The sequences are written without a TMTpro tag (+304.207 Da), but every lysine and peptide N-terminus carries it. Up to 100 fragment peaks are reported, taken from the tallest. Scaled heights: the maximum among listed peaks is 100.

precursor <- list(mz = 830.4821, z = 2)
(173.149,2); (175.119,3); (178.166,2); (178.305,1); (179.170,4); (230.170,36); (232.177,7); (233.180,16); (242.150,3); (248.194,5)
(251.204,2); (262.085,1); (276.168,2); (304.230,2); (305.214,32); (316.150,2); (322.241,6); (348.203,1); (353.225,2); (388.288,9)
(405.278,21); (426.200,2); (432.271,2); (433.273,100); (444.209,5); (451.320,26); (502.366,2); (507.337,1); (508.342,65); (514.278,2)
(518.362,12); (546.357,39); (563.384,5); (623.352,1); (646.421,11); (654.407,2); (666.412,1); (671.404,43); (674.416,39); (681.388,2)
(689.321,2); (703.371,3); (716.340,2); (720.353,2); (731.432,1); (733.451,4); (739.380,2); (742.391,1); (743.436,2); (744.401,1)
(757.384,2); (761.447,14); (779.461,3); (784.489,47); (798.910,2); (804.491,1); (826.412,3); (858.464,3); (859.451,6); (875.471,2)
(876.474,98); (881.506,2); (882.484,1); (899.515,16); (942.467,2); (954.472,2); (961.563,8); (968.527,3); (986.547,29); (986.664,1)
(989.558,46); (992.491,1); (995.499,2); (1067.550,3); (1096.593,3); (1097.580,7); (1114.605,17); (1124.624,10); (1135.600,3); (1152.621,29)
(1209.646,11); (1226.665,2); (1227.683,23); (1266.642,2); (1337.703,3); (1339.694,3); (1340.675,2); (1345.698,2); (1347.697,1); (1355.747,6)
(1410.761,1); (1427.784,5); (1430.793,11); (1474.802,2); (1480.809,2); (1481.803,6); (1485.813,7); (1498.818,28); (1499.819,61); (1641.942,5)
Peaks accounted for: 451.320 [y(1)], 508.342 [y(2)], 671.404 [y(3)], 784.489 [y(4)], 899.515 [y(5)], 986.547 [y(6)], 1114.605 [y(7)], 1227.683 [y(8)], 433.273 [b(1)], 546.357 [b(2)], 674.416 [b(3)], 761.447 [b(4)], 876.474 [b(5)], 989.558 [b(6)], 1152.621 [b(7)], 1209.646 [b(8)], 881.506 [y(5)-H2O], 882.484 [y(5)-NH3], 1096.593 [y(7)-H2O], 1097.580 [y(7)-NH3], 743.436 [b(4)-H2O], 858.464 [b(5)-H2O], 859.451 [b(5)-NH3], 1135.600 [b(7)-NH3], 405.278 [a(1)], 518.362 [a(2)], 646.421 [a(3)], 733.451 [a(4)], 961.563 [a(6)], 1124.624 [a(7)], 242.150 [int LQ], 316.150 [int SDL], 444.209 [int LQSD], 305.214 [whole tag]
Plausible peptides:
  QLQSDLYGK (prob. 99%)
Formula: C62[13C]14H124N14[15N]4O22 | Theoretical neutral mass: 1658.9489 Da | Share of listed intensity explained: 71% | Protein: Early endosome antigen 1 (Eea1, Q8BL66) | Protein's organism: Mus musculus | Residues the ladder does not order: none

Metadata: Organism(s): Mus musculus. Conditions of this sample: strain: C57BL/6J; genotype: wild type; mixed in run: ages 6, 15, 24 and 30 months. The protein sample was treated with trypsin for digestion. Data were collected on Orbitrap Fusion Lumos.